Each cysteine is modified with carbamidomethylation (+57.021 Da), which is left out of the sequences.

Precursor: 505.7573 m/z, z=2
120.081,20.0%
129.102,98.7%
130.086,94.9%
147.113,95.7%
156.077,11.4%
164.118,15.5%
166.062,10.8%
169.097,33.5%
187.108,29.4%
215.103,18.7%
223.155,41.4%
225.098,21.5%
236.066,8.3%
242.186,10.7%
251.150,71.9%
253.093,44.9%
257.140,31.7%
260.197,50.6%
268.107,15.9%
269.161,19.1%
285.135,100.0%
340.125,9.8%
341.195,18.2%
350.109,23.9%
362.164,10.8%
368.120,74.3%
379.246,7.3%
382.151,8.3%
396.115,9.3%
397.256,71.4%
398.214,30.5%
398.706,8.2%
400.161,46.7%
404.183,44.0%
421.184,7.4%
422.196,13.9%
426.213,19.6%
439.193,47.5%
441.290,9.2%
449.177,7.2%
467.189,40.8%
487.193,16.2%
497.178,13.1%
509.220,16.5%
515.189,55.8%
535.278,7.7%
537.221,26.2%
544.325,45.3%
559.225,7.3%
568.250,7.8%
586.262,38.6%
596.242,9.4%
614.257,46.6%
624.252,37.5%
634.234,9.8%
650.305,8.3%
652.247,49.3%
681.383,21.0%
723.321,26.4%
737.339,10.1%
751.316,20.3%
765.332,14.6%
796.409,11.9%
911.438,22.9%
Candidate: VDDHFHLK
Confidence: 0.99
PTMs: none | Elemental formula: C46H67N13O13 | Monoisotopic mass: 1009.4981 Da | Precursor error: +1.9 ppm | Explained intensity: 58% | Bonds covered: 7 of 7 | Protein: Inosine-5'-monophosphate dehydrogenase (guaB, B4EY60)
Fragment annotation:
120.081,20.0% F immonium
129.102,98.7% y1-H2O
130.086,94.9% y1-NH3
147.113,95.7% y1
156.077,11.4% ?
164.118,15.5% ?
166.062,10.8% ?
169.097,33.5% ?
187.108,29.4% a2
215.103,18.7% b2
223.155,41.4% ?
225.098,21.5% ?
236.066,8.3% ?
242.186,10.7% y2-H2O
251.150,71.9% ?
253.093,44.9% ?
257.140,31.7% ?
260.197,50.6% y2
268.107,15.9% ?
269.161,19.1% ?
285.135,100.0% ?
340.125,9.8% ?
341.195,18.2% y5++
350.109,23.9% ?
362.164,10.8% ?
368.120,74.3% int DDH
379.246,7.3% y3-H2O
382.151,8.3% ?
396.115,9.3% ?
397.256,71.4% y3
398.214,30.5% ?
398.706,8.2% y6++
400.161,46.7% int DHF
404.183,44.0% ?
421.184,7.4% ?
422.196,13.9% int HFH
426.213,19.6% ?
439.193,47.5% a4
441.290,9.2% ?
449.177,7.2% b4-H2O
467.189,40.8% b4
487.193,16.2% ?
497.178,13.1% ?
509.220,16.5% ?
515.189,55.8% int DDHF
535.278,7.7% int HFHL
537.221,26.2% int DHFH
544.325,45.3% y4
559.225,7.3% ?
568.250,7.8% ?
586.262,38.6% a5
596.242,9.4% b5-H2O
614.257,46.6% b5
624.252,37.5% ?
634.234,9.8% ?
650.305,8.3% ?
652.247,49.3% ?
681.383,21.0% y5
723.321,26.4% a6
737.339,10.1% ?
751.316,20.3% b6
765.332,14.6% ?
796.409,11.9% y6
911.438,22.9% y7

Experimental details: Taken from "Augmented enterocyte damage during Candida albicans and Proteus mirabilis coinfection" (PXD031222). The study covers Candida albicans and Proteus mirabilis HI4320. Experimental condition: strain: HI4320; medium: KBM cell culture medium; treatment: none (unconditioned medium); time: 5 h. The peptides come from proteins digested with trypsin. Recorded on Q Exactive HF.